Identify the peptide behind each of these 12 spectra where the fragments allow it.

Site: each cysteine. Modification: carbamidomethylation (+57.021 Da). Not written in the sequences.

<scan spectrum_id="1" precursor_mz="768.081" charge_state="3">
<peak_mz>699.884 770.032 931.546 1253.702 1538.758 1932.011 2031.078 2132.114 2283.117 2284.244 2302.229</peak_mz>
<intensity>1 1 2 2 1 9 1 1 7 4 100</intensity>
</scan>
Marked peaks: y8+ (931.546), y12+ (1253.702), y19+ (1932.011), y20+ (2031.078), y21+ (2132.114), precursor+ (2302.229)
ID: VATVPQHATSGPGPADVSK[+86.0368]VVAK
Certainty: outside chance, 35%

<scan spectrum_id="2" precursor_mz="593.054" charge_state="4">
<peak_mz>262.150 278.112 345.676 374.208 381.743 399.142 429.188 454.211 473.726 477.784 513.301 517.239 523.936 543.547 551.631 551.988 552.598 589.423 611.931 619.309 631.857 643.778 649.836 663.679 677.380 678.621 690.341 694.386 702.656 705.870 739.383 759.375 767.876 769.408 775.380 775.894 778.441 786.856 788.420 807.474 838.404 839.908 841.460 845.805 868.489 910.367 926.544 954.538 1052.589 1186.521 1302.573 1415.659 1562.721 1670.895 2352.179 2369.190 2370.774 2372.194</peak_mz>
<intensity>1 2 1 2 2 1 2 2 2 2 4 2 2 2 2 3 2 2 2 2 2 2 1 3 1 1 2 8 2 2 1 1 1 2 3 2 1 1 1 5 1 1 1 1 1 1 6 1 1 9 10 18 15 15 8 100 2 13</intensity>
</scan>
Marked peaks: b5+ (694.386), b6+ (807.474), y14++ (838.404), a7+ (926.544), b7+ (954.538), y11+ (1302.573), y12+ (1415.659), y13+ (1562.721), precursor+ (2369.190)
ID: IQHTK[+86.0368]IFINNEWHDSVSSK
Certainty: uncertain, 40%

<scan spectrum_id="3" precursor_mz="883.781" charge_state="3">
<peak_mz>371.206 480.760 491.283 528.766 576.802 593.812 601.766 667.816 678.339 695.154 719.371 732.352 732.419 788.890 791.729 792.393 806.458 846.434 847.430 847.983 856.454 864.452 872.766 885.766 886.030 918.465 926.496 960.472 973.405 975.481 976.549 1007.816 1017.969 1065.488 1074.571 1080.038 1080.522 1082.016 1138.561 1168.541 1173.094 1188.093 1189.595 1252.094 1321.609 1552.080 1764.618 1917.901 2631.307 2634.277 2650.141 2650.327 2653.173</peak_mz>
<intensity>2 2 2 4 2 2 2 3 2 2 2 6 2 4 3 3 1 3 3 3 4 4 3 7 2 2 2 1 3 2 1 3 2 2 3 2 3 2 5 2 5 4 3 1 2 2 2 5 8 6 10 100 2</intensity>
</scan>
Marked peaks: b3+ (491.283), y9-NH3++ (528.766), b10++ (667.816), b11++ (732.352), b5+ (732.419), b12++ (788.890), y19+++ (791.729), y18++ (1080.038), b20++ (1252.094), y16+ (1917.901)
ID: LYK[+86.0368]QLDDKDEEINQQSQLVEK
Certainty: outside chance, 30%

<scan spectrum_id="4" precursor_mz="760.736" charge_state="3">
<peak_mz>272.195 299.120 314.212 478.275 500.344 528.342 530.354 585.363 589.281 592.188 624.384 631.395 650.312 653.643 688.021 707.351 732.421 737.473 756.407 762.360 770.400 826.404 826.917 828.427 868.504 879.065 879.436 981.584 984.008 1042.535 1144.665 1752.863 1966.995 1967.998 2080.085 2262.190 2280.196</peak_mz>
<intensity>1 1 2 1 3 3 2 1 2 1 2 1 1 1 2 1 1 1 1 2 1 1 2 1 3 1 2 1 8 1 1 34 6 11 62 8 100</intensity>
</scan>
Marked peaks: b3+ (314.212), int(HLIN) (478.275), a4+ (500.344), b4+ (528.342), y5+ (624.384), b10++ (650.312), y6+ (737.473), y13++ (826.404), y7+ (868.504), y8+ (981.584), y15++ (984.008), y9+ (1144.665), y14+ (1752.863), y15+ (1966.995), y15+ M+1 (1967.998), y16+ (2080.085), precursor+ (2280.196)
ID: SILK[+86.0368]TDYDNYIMIHLINK
Certainty: probable, 90%
Modifications: hydroxyisobutyrylation on K4; Explained intensity: 88%; Cleavages seen: 9 of 17; Protein: Major urinary protein 3 (Mup3, P04939); Cleavage: one end was not made by the enzyme

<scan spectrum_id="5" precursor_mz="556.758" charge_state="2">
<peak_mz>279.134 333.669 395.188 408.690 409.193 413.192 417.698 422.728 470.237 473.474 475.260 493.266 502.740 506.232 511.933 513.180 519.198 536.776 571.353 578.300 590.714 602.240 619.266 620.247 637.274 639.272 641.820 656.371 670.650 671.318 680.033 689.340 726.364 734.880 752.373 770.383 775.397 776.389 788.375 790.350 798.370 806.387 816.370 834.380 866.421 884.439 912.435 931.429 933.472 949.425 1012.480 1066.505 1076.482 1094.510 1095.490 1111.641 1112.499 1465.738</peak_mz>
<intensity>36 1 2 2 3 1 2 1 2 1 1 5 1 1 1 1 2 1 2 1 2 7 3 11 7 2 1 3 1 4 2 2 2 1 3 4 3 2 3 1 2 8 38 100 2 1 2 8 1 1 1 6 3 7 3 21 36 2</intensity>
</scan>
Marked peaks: y2+ (279.134), b6-H2O++ (408.690), b6++ (417.698), y3+ (493.266), b4+ (519.198), b5-H2O+ (602.240), b5+ (620.247), b6-CH4SO+ (770.383), a6+ (806.387), b6-H2O+ (816.370), b6+ (834.380), b7+ (931.429), precursor+ (1112.499)
ID: YHM[+15.9949]ATK[+86.0368]PY
Certainty: probable, 90%
Modifications: oxidation on M3 and hydroxyisobutyrylation on K6; Explained intensity: 69%; Cleavages seen: 4 of 7; Protein: NADH dehydrogenase [ubiquinone] 1 beta subcomplex subunit 6 (Ndufb6, Q3UIU2); Cleavage: one end was not made by the enzyme

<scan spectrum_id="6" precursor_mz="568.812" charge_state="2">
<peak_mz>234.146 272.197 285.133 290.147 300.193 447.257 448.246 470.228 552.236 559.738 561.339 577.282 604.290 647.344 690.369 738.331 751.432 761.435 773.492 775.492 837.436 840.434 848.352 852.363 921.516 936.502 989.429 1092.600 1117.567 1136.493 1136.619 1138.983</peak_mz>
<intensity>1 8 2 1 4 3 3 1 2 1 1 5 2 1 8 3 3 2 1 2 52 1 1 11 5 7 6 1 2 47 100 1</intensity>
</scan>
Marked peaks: y2+ (234.146), a2+ (272.197), b2+ (300.193), b3+ (447.257), y4+ (448.246), y5+ (577.282), y6+ (690.369), y7+ (837.436), y8+ (936.502), precursor+ (1136.619)
ID: K[+72.0211]VFIEDVSK
Certainty: favoured, 75%

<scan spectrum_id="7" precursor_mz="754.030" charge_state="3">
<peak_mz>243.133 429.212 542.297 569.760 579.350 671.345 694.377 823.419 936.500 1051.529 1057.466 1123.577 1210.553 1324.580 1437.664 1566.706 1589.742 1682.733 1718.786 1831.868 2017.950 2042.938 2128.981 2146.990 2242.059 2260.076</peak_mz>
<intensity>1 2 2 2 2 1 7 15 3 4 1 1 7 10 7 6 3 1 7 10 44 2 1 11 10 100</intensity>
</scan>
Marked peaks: b2+ (243.133), b3+ (429.212), b4+ (542.297), b9++ (569.760), y4+ (579.350), b5+ (671.345), y5+ (694.377), y6+ (823.419), y7+ (936.500), y8+ (1051.529), b11+ (1324.580), b12+ (1437.664), b13+ (1566.706), y13+ (1589.742), y14+ (1718.786), y15+ (1831.868), y16+ (2017.950), b16+ (2042.938), y17-H2O+ (2128.981), y17+ (2146.990), precursor+ (2260.076)
ID: IEWLESHQDADIEDFK[+86.0368]AK
Certainty: probable, 90%
Modifications: hydroxyisobutyrylation on K16; Explained intensity: 92%; Cleavages seen: 12 of 17; Protein: Endoplasmic reticulum chaperone BiP (Hspa5, P20029)

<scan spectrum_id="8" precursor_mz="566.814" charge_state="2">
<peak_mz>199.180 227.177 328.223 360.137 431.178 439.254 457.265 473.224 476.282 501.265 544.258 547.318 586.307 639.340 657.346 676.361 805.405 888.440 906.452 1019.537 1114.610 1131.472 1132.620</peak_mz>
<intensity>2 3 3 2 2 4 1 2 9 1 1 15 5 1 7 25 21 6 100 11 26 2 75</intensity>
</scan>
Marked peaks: a2+ (199.180), b2+ (227.177), b3+ (328.223), int(TEE) (360.137), int(TEEA) (431.178), b4-H2O+ (439.254), b4+ (457.265), int(ITEE) (473.224), y3+ (476.282), y8-H2O++ (501.265), y4+ (547.318), b5+ (586.307), b6-H2O+ (639.340), b6+ (657.346), y5+ (676.361), y6+ (805.405), y7-H2O+ (888.440), y7+ (906.452), y8+ (1019.537), precursor+ (1132.620)
ID: LITEEASK[+86.0368]R
Certainty: probable, 90%
Modifications: hydroxyisobutyrylation on K8; Explained intensity: 91%; Cleavages seen: 6 of 8; Protein: Isocitrate dehydrogenase [NAD] subunit alpha, mitochondrial (Idh3a, Q9D6R2)

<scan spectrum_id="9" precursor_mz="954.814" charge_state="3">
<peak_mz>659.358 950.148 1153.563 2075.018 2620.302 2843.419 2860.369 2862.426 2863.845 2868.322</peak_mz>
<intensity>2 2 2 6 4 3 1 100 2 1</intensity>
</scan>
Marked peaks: b5+ (659.358), y19+ (2075.018), y23+ (2620.302), precursor+ (2862.426)
ID: LETK[+86.0368]TEPVEAEVESTPHPQPLSTEK
Certainty: uncertain, 40%

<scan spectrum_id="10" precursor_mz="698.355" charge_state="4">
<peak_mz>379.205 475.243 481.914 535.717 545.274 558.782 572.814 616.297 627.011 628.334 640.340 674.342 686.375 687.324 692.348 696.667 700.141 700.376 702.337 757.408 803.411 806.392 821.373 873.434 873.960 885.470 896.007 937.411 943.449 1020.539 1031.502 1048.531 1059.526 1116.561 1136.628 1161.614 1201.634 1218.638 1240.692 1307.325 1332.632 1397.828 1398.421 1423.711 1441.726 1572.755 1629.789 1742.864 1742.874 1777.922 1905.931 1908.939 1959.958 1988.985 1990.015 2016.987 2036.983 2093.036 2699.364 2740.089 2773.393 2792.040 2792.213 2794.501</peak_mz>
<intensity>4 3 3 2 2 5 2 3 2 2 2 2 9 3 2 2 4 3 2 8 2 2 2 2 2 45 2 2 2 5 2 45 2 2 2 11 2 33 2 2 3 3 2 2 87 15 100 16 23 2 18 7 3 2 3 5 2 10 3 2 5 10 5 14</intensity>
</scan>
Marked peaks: b6++ (379.205), y3+ (475.243), y9++ (558.782), y10++ (616.297), b5+ (686.375), y5+ (687.324), y18+++ (702.337), b6+ (757.408), y14-H2O++ (806.392), b7+ (885.470), a8+ (1020.539), b8-NH3+ (1031.502), b8+ (1048.531), y8+ (1059.526), y9+ (1116.561), b9+ (1161.614), b10+ (1218.638), b11-NH3+ (1332.632), y12-H2O+ (1423.711), y12+ (1441.726), y13+ (1572.755), y14+ (1629.789), y15+ (1742.864), y16+ (1905.931), y17-NH3+ (2016.987)
ID: LTEK[+86.0368]QAQYLGMPIN[+0.9840]GPFKPDHYR
Certainty: uncertain, 40%

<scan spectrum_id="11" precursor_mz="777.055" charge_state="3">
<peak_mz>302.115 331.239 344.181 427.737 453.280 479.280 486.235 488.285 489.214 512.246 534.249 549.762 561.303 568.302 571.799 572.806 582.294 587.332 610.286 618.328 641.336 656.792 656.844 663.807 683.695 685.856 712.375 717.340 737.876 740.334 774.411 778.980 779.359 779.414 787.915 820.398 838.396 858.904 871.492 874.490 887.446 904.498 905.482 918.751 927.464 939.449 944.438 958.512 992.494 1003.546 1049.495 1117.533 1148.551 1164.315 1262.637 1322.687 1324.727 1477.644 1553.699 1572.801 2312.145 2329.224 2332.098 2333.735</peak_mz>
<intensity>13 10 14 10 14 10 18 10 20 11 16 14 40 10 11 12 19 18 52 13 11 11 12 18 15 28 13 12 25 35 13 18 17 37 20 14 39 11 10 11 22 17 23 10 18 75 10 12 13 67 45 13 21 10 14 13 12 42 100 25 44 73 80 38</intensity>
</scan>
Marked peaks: int(TLE) (344.181), int(CVQT) (489.214), y10++ (534.249), b5+ (561.303), b9++ (582.294), y6+ (610.286), y12++ (663.807), b12-NH3++ (737.876), y14++ (820.398), y8+ (838.396), b7-NH3+ (887.446), y9+ (939.449), b8+ (1003.546), y10-H2O+ (1049.495), y11-H2O+ (1148.551), b10+ (1262.637), b13-H2O+ (1572.801)
ID: FAQTLEK[+86.0368]VCVQTVESGAM[+15.9949]TK
Certainty: uncertain, 40%

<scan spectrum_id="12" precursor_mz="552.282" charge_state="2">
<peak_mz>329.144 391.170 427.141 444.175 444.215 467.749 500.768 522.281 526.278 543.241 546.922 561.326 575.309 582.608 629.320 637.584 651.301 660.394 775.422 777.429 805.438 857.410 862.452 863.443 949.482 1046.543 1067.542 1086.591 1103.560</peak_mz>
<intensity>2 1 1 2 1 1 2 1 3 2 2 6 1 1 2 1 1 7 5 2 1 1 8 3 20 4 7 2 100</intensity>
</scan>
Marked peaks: b4+ (329.144), b5+ (444.175), b6+ (543.241), y4+ (561.326), y5+ (660.394), y6+ (775.422), y7+ (862.452), y8+ (949.482), y9+ (1046.543), precursor+ (1103.560)
ID: GPSSDVEK[+86.0368]AK
Certainty: probable, 85%
Also possible: GPSSDVEKAK[+86.0368] [outside chance, 5%]
Modifications: hydroxyisobutyrylation on K8; Explained intensity: 82%; Cleavages seen: 6 of 9; Protein: Vigilin (Hdlbp, Q8VDJ3)

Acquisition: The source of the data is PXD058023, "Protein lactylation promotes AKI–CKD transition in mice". Origin (species): Mus musculus. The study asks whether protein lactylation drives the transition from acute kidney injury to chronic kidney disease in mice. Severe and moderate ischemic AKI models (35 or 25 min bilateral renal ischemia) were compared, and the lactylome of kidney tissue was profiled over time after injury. Kidney tissue ground in liquid nitrogen and lysed in 8 M urea with deacetylase inhibitors (NAM, TSA). Proteins reduced with DTT, alkylated with iodoacetamide and digested with trypsin. Lactyl-lysine peptides enriched, analysed by LC-MS/MS on a timsTOF Pro. Cleavage enzyme: trypsin. The peptides were measured on timsTOF Pro. Note that fragments of known charge are reported as if singly charged.